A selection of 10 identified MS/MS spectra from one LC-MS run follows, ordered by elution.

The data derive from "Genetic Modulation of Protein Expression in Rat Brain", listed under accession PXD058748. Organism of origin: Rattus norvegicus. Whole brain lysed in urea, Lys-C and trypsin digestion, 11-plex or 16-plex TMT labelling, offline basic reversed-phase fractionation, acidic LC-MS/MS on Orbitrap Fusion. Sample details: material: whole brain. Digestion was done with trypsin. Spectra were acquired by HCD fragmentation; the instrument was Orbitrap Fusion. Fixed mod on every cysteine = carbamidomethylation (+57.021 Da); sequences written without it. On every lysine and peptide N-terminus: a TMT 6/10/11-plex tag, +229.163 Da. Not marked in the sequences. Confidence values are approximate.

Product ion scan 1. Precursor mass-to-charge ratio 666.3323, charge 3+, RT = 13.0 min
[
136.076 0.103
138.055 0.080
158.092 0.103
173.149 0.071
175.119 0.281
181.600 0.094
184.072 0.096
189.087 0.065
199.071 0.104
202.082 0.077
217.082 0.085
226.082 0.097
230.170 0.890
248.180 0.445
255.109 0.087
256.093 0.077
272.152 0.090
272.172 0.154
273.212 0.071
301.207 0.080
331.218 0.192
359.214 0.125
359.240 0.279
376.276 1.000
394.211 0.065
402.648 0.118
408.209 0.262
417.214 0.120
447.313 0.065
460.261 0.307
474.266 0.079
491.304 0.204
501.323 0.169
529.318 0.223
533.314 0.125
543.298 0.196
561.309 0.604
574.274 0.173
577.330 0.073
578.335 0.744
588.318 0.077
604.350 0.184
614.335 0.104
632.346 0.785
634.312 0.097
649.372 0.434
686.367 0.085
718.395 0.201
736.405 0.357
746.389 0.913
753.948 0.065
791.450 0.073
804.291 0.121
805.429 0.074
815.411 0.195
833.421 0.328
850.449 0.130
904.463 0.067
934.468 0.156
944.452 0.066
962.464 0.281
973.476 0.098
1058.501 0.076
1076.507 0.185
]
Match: TETANSENANSASDK, 99%
Error: -0.0 ppm
Explained intensity: 71%
Backbone bonds with an ion: 14 of 14
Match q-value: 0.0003
Order taken from the database: none
Ions assigned: 376.276 [y1+], 746.389 [b5+], 230.170 [tag ion], 632.346 [b4+], 578.335 [y3+], 561.309 [b3+], 649.372 [y4+], 736.405 [y5+], 833.421 [b6+], 460.261 [b2+], 962.464 [b7+], 491.304 [y2+], 718.395 [y5-H2O+], 543.298 [b3-H2O+], 815.411 [b6-H2O+], 331.218 [b1+], 1076.507 [b8+], 604.350 [a4+], 574.274 [y9-NH3++], 934.468 [a7+], 850.449 [y6+], 533.314 [a3+], 417.214 [y6-NH3++], 614.335 [b4-H2O+], 199.071 [int SE-H2O], 184.072 [int NS-H2O], 217.082 [int SE], 202.082 [int NS], 1058.501 [b8-H2O+], 805.429 [a6+], 904.463 [y7-NH3+], 944.452 [b7-H2O+], 189.087 [int SE-CO]

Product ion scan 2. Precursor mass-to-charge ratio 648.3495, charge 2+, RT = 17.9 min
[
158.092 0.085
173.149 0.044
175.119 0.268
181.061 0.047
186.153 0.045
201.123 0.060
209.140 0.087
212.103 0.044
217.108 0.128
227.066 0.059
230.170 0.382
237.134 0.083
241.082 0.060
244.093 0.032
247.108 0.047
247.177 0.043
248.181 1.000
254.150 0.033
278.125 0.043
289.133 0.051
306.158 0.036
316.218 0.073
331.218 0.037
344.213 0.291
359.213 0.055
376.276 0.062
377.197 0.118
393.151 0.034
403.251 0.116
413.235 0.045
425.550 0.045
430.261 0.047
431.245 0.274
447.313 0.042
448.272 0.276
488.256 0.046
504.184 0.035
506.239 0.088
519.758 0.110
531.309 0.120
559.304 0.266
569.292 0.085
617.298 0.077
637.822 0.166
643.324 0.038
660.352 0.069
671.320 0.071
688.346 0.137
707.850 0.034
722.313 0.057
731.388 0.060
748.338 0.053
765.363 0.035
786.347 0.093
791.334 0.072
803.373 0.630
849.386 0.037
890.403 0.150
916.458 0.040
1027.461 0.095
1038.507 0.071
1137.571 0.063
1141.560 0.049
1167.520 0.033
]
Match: EEEMTAK, 90%
Error: -0.0 ppm
Explained intensity: 11%
Backbone bonds with an ion: 6 of 6
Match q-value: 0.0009
Order taken from the database: none
Ions assigned: 230.170 [tag ion], 617.298 [b3+], 376.276 [y1+], 359.213 [b1+], 748.338 [b4+], 488.256 [b2+], 447.313 [y2+], 849.386 [b5+], 331.218 [a1+]

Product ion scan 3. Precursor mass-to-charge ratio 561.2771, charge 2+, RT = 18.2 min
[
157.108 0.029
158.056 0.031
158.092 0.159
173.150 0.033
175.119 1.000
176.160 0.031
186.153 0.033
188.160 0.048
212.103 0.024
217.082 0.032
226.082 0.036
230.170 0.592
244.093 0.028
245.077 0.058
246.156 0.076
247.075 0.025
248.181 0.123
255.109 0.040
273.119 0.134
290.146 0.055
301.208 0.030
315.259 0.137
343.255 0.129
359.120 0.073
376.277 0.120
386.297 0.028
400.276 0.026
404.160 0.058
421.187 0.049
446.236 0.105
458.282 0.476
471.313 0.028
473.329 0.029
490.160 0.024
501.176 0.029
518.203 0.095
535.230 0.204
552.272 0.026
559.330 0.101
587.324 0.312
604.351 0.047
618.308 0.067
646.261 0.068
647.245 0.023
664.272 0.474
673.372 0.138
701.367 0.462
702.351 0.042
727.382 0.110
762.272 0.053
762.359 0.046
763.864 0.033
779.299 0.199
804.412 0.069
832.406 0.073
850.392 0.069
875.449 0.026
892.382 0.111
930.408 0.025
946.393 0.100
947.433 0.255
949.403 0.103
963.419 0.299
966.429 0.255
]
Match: IDENMDR, 99%
Error: +1.0 ppm
Explained intensity: 73%
Backbone bonds with an ion: 6 of 6
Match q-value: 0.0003
Order taken from the database: none
Ions assigned: 175.119 [y1+], 230.170 [tag ion], 458.282 [b2+], 664.272 [y5+], 701.367 [b4+], 587.324 [b3+], 947.433 [b6+], 535.230 [y4+], 779.299 [y6+], 158.092 [y1-NH3+], 673.372 [a4+], 315.259 [a1+], 273.119 [y2-NH3+], 343.255 [b1+], 559.330 [a3+], 518.203 [y4-NH3+], 359.120 [int DEN], 832.406 [b5+], 804.412 [a5+], 646.261 [y5-H2O+], 404.160 [y3-NH3+], 245.077 [int DE], 290.146 [y2+], 762.272 [y6-NH3+], 421.187 [y3+], 226.082 [int EN-H2O], 217.082 [int DE-CO], 157.108 [y1-H2O+], 244.093 [int EN], 552.272 [prec-H2O++], 247.075 [int MD], 930.408 [b6-NH3+], 490.160 [int DENM], 647.245 [y5-NH3+]

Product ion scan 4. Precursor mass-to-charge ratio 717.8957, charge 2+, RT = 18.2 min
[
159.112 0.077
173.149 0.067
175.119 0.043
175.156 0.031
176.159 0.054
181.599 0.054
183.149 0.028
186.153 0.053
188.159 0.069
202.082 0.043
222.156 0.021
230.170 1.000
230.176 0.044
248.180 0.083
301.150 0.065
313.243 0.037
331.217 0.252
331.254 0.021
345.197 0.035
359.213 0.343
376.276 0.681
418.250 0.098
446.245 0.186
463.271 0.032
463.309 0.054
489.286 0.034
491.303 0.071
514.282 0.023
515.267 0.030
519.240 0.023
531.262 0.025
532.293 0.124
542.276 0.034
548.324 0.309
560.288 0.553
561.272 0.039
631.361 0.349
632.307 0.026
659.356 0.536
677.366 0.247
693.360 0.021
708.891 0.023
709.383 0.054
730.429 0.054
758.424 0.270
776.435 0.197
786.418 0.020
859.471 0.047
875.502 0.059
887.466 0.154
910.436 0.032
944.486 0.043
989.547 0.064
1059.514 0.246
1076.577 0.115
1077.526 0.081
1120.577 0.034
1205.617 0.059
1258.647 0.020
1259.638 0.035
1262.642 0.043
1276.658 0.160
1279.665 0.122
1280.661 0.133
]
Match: ESNVVEGDK, 99%
Error: +0.1 ppm
Explained intensity: 78%
Backbone bonds with an ion: 8 of 8
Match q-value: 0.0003
Order taken from the database: none
Ions assigned: 230.170 [tag ion], 376.276 [y1+], 560.288 [b3+], 659.356 [b4+], 631.361 [a4+], 359.213 [b1+], 548.324 [y3+], 758.424 [b5+], 331.217 [a1+], 677.366 [y4+], 1059.514 [b8+], 776.435 [y5+], 446.245 [b2+], 887.466 [b6+], 532.293 [a3+], 1076.577 [y8+], 418.250 [a2+], 491.303 [y2+], 301.150 [int SNV], 989.547 [y7+], 875.502 [y6+], 709.383 [prec-NH3++], 730.429 [a5+], 859.471 [a6+], 202.082 [int SN], 944.486 [b7+], 542.276 [b3-H2O+], 708.891 [prec-H2O++]

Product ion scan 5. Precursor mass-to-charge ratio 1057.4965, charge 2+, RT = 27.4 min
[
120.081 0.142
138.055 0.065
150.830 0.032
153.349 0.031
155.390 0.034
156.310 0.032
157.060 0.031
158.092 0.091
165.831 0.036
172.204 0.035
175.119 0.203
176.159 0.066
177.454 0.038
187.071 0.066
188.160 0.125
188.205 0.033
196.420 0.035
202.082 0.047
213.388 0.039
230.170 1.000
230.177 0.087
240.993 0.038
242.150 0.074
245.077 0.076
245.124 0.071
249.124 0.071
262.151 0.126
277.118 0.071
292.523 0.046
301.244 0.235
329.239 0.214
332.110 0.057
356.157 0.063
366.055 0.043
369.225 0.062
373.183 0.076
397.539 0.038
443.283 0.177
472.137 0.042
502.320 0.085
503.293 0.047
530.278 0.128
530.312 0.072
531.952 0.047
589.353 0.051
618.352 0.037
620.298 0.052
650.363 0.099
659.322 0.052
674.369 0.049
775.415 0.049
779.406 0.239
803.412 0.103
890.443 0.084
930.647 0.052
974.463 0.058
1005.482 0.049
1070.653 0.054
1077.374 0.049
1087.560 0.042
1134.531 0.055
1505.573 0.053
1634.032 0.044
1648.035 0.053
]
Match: VNSSGESGGESDEFLQSR, 99%
Error: +1.0 ppm
Explained intensity: 59%
Backbone bonds with an ion: 11 of 17
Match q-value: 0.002
Order taken from the database: S4-G5, G8-D12, L15-Q16
Ions assigned: 230.170 [tag ion], 779.406 [y6+], 301.244 [a1+], 329.239 [b1+], 175.119 [y1+], 443.283 [b2+], 120.081 [immonium F], 262.151 [y2+], 803.412 [b6+], 650.363 [y5+], 158.092 [y1-NH3+], 502.320 [a3+], 890.443 [b7+], 373.183 [y3-NH3+], 530.312 [b3+], 245.124 [y2-NH3+], 332.110 [int ESD], 775.415 [a6+], 674.369 [b5+], 202.082 [int SGG], 503.293 [y4+]

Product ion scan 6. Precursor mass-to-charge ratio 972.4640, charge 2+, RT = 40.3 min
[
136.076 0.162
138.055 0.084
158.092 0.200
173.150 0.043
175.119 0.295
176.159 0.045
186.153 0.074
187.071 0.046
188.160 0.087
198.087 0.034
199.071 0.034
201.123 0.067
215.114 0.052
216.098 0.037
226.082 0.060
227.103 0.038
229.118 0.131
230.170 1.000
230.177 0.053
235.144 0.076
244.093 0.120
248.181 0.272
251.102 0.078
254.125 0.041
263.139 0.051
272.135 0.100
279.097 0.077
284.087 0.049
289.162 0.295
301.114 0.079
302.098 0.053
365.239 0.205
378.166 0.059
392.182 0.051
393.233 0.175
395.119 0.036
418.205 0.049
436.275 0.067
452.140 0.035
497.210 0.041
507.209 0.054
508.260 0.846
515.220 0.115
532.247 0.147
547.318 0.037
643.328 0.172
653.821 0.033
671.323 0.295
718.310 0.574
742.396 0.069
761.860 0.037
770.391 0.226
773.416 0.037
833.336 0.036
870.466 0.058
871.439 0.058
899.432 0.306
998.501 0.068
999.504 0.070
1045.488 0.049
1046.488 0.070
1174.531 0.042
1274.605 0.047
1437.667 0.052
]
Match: YDYVEVIDGENEGGR, 99%
Error: +1.2 ppm
Explained intensity: 83%
Backbone bonds with an ion: 12 of 14
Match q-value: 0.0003
Order taken from the database: G9-E10
Ions assigned: 230.170 [tag ion], 508.260 [b2+], 718.310 [y7+], 899.432 [b5+], 671.323 [b3+], 289.162 [y3+], 175.119 [y1+], 770.391 [b4+], 365.239 [a1+], 158.092 [y1-NH3+], 393.233 [b1+], 643.328 [a3+], 136.076 [immonium Y], 532.247 [y5+], 229.118 [int VE], 244.093 [int EN], 515.220 [y5-NH3+], 272.135 [y3-NH3+], 301.114 [int GEN], 251.102 [int DY-CO], 279.097 [int DY], 235.144 [int YV-CO], 999.504 [b6+ isotope], 742.396 [a4+], 998.501 [b6+], 201.123 [int VE-CO], 226.082 [int EN-H2O], 378.166 [int DYV], 871.439 [a5+], 507.209 [int DYVE], 302.098 [int DGE], 215.114 [y2-NH3+], 263.139 [int YV], 392.182 [int YVE], 418.205 [y4+], 284.087 [int DGE-H2O], 1045.488 [y10+], 187.071 [int GE], 1174.531 [y11+], 216.098 [int EN-CO], 833.336 [y8+]

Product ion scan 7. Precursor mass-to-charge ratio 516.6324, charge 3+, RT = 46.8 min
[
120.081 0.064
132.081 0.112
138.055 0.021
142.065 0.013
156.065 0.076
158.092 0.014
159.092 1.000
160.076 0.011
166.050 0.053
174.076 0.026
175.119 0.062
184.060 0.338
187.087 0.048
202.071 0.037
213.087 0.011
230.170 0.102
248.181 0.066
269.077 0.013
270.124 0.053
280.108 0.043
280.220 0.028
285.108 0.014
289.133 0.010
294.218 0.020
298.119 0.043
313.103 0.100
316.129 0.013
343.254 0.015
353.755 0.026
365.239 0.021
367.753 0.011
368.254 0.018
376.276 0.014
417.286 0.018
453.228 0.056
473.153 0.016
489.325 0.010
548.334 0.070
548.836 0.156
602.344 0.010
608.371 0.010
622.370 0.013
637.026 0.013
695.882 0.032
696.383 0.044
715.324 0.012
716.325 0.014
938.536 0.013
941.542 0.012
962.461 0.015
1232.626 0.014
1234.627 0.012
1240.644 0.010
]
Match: KFVFDFMR, 90%
Error: +1.2 ppm
Explained intensity: 14%
Backbone bonds with an ion: 5 of 7
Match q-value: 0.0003
Order taken from the database: F4-D5, F6-M7
Ions assigned: 230.170 [tag ion], 548.334 [b5++], 120.081 [immonium F], 175.119 [y1+], 453.228 [y3+], 294.218 [b1++], 417.286 [b3++], 158.092 [y1-NH3+], 715.324 [y5+], 367.753 [b2++], 289.133 [y2-NH3+]

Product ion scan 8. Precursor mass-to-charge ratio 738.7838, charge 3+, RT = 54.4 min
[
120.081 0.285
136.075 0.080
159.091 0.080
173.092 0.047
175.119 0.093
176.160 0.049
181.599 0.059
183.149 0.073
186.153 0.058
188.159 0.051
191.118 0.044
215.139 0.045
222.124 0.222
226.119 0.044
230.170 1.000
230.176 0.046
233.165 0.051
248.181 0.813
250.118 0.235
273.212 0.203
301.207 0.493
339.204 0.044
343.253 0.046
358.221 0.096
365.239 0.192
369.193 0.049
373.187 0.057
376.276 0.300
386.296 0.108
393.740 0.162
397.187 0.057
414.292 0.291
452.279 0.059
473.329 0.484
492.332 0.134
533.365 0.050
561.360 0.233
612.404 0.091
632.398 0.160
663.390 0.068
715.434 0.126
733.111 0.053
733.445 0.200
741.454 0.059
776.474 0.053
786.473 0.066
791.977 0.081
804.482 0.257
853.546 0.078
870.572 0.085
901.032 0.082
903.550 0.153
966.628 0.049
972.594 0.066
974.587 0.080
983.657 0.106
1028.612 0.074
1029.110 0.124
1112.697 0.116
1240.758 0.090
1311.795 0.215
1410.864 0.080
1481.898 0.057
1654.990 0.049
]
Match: AIFATAVAQELLQRPK, 99%
Error: -0.3 ppm
Explained intensity: 65%
Backbone bonds with an ion: 13 of 15
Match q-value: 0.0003
Order taken from the database: L12-R14
Ions assigned: 230.170 [tag ion], 301.207 [b1+], 473.329 [y2+], 376.276 [y1+], 414.292 [b2+], 120.081 [immonium F], 804.482 [b6+], 561.360 [b3+], 1311.795 [y9+], 273.212 [a1+], 733.445 [b5+], 632.398 [b4+], 903.550 [b7+], 492.332 [y6++], 715.434 [b5-H2O+], 1112.697 [y7+], 386.296 [a2+], 983.657 [y6+], 612.404 [y3-NH3+], 1240.758 [y8+], 870.572 [y5+], 901.032 [y14++], 791.977 [y12++], 1410.864 [y10+], 974.587 [b8+], 853.546 [y5-NH3+], 786.473 [b6-H2O+], 741.454 [y11++], 1481.898 [y11+], 733.111 [prec-NH3+++], 533.365 [a3+], 966.628 [y6-NH3+], 173.092 [int AT]

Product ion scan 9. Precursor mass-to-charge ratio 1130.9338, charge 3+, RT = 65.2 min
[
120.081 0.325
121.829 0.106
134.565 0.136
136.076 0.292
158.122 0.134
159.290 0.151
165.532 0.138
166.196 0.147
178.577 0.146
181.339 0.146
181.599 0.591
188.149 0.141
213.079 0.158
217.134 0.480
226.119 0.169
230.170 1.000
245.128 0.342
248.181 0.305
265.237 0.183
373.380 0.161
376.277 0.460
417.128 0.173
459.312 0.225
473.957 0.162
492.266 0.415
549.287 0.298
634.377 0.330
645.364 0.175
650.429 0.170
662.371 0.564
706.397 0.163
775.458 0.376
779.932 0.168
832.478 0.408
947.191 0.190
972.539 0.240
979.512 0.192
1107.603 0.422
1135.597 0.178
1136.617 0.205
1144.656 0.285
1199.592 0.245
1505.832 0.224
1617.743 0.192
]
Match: FDGILGM[+15.9949]GYPFISVNNVLPVFDNLM[+15.9949]K, 90%
Error: -0.4 ppm
Explained intensity: 50%
Backbone bonds with an ion: 8 of 25
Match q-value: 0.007
Order taken from the database: F1-D2, G8-Y9, P10-M25
Ions assigned: 230.170 [tag ion], 662.371 [b4+], 376.277 [y1+], 492.266 [b2+], 832.478 [b6+], 775.458 [b5+], 634.377 [a4+], 120.081 [immonium F], 549.287 [b3+], 136.076 [immonium Y], 1144.656 [y8-CH4SO+], 1199.592 [b9+], 972.539 [b8-CH4SO+], 459.312 [y2-CH4SO+], 979.512 [b7+], 1135.597 [b9-CH4SO+]

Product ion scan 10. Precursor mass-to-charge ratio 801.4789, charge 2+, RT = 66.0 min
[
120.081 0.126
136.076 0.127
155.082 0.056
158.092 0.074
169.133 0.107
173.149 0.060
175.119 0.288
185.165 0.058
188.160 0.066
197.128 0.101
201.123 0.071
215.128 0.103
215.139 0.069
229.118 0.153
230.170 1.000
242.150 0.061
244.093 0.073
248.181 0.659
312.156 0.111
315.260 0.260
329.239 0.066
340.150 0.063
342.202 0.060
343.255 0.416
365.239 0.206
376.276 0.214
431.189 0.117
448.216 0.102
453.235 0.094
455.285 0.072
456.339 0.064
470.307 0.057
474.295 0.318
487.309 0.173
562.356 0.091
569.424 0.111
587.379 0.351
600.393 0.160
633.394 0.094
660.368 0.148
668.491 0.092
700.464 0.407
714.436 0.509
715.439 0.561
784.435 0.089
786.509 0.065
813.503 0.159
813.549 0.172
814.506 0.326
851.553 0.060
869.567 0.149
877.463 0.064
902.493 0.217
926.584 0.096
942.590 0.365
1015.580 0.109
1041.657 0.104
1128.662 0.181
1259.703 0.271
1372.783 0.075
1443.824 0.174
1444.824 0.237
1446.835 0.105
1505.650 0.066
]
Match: LMLLLEVISGER, 99%
Error: +0.5 ppm
Explained intensity: 45%
Backbone bonds with an ion: 9 of 11
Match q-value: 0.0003
Order taken from the database: S9-E11
Ions assigned: 230.170 [tag ion], 343.255 [b1+], 700.464 [b4+], 942.590 [b6+], 587.379 [b3+], 474.295 [b2+], 175.119 [y1+], 1259.703 [y11+], 315.260 [a1+], 902.493 [y8+], 1128.662 [y10+], 813.549 [b5+], 660.368 [y6+], 431.189 [y4-NH3+], 1015.580 [y9+], 1041.657 [b7+], 448.216 [y4+], 158.092 [y1-NH3+], 455.285 [int LLEV], 342.202 [int LEV]